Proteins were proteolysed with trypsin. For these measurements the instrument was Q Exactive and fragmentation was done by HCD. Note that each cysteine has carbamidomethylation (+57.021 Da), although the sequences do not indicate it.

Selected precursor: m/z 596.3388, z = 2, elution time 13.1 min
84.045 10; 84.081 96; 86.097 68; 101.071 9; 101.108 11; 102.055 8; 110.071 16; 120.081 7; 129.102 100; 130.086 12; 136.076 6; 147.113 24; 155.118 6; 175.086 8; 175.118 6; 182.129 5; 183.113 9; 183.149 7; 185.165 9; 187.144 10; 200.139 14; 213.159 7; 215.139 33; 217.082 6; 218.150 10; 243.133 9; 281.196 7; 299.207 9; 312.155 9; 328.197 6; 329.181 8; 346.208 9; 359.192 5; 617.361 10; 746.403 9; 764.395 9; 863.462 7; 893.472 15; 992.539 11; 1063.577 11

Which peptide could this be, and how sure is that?
KAVFEGTIQAK
Chance of being right: 99%

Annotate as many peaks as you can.
* 84.045 = Imm-E-H2O
* 84.081 = Imm-K-NH3
* 86.097 = Imm-L/I
* 101.071 = Imm-Q
* 101.108 = a1
* 102.055 = Imm-E
* 120.081 = Imm-F
* 129.102 = y1-H2O
* 130.086 = y1-NH3
* 147.113 = y1
* 182.129 = b2-H2O
* 183.113 = b2-NH3
* 200.139 = b2
* 218.150 = y2
* 281.196 = b3-H2O
* 299.207 = b3
* 328.197 = y3-H2O
* 329.181 = y3-NH3
* 346.208 = y3
* 617.361 = y6
* 746.403 = y7
* 893.472 = y8
* 992.539 = y9
* 1063.577 = y10

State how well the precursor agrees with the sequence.
By calculation the m/z is 596.3402, which means an error of -2.4 ppm.

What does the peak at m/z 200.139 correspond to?
The identity of the m/z 200.139 peak is b2: the first 2 residues (KA), charge 1+.

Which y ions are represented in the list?
y1, y2, y3, y6, y7, y8, y9 and y10.